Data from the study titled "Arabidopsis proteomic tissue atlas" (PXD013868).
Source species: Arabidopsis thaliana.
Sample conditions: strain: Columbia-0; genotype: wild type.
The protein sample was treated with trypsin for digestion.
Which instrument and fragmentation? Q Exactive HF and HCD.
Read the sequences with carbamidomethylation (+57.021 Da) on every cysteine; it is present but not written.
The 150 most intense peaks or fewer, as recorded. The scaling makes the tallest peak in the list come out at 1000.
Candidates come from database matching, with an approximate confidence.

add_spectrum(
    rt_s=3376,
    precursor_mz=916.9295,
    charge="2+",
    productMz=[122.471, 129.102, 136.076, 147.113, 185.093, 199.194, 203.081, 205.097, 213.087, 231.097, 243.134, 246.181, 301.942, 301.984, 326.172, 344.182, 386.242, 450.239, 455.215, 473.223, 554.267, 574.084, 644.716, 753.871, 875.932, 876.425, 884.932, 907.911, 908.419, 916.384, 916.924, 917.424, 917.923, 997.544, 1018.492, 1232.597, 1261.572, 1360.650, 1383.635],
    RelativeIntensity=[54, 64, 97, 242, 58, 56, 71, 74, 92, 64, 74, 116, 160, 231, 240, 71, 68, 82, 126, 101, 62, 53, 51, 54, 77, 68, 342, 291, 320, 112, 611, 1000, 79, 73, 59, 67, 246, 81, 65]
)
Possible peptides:
- ETLEVEDHTSLEGM(ox)VK, probability 90%
Modified residues: oxidation on M14
Bonds covered: 7 of 15
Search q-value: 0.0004
Neutral mass: 1831.844 Da
Annotated peaks: y1 +K (147.113), y2 +V (246.181), y4 +GM(ox) (450.239), y11 (1261.572), y12 +V (1360.650), b2 +ET (231.097), b3 +L (344.182), b4 +E (473.223), b12 (1383.635), y1-H2O (129.102), y4-CH4SO (386.242), b2-H2O (213.087), b3-H2O (326.172), b4-H2O (455.215), precursor-CH4SO 2+ (884.932), internal LE (243.134)